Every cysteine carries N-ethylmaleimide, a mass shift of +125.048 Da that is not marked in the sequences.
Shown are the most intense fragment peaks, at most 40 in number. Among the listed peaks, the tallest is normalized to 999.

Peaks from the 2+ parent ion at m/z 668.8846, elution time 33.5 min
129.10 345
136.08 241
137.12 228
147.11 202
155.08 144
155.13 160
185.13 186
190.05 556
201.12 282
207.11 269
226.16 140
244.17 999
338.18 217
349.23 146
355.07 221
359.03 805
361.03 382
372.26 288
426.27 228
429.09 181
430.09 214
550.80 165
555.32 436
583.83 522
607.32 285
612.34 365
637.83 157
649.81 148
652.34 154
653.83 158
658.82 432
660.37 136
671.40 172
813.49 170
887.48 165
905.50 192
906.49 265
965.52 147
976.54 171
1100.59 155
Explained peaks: 129.10 is y1-H2O | 147.11 is y1 | 226.16 is y2-H2O | 244.17 is y2 | 372.26 is y3 | 555.32 is y10^2+ | 583.83 is y11^2+ | 612.34 is y12^2+ | 652.34 is b7 | 660.37 is p-NH3^2+ | 813.49 is y7 | 965.52 is b10
Sequence: LGGPAQQDVVKPK
How sure: almost certain
Could also be: n/a
Modifications: none; Formula: C59H101N17O18; Explained intensity: 36%; Bonds covered: 8 of 12; Precursor neutral mass: 1335.755 Da; Order not shown by the fragments: P4-Q6, D8-V10

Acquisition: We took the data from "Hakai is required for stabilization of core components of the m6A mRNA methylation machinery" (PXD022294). Species sampled: Drosophila melanogaster. The sample was digested using trypsin. Instrument: Q Exactive Plus (fragmentation by HCD).